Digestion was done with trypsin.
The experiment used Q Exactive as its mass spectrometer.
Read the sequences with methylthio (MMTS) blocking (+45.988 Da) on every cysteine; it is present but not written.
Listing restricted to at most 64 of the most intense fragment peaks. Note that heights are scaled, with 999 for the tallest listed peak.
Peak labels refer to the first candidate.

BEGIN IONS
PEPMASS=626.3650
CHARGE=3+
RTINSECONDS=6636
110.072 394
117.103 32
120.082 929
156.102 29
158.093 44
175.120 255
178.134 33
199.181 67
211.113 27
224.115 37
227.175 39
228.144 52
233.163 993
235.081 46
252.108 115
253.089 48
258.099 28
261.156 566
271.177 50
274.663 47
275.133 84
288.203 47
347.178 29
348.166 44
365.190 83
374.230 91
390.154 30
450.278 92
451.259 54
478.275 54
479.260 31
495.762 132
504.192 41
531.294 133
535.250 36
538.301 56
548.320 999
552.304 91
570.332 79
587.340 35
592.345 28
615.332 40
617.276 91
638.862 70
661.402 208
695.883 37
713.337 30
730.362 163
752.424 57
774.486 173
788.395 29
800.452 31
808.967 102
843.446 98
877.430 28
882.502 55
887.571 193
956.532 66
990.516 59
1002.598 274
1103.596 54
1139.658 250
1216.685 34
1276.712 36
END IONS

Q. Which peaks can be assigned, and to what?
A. imm. H (110.07); imm. F (120.08); y1-NH3 (158.09); y1 (175.12); int. IL-CO (199.18); int. NH-CO (224.12); int. IL (227.18); a2 (233.16); int. NH (252.11); y2-NH3 (271.18); y4^2 (274.66); y2 (288.20); int. HHD (390.15); int. ILNH (478.28); int. HDLL (479.26); b8^2 (495.76); int. NHHD (504.19); y4-NH3 (531.29); y4 (548.32); b9^2 (552.30); y9^2 (570.33); y10^2 (638.86); y5 (661.40); y11^2 (695.88); y12^2 (752.42); y6 (774.49); y13-NH3^2 (800.45); y13^2 (808.97); y14^2 (882.50); y7 (887.57); b8 (990.52); y8 (1002.60); b9 (1103.60); y9 (1139.66); b10 (1216.69); y10 (1276.71)

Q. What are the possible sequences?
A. LFILNHHDLLIPYLR, probability 99%

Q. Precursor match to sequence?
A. Computed m/z 626.3647, giving +0.5 ppm error.

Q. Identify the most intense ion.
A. mz=548.320; ion=y4; description=the last 4 residues (PYLR), charge 1+

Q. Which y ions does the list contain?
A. y1, y2, y4, y5, y6, y7, y8, y9, y10, y11, y12, y13 and y14.

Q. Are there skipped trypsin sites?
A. No missed cleavages.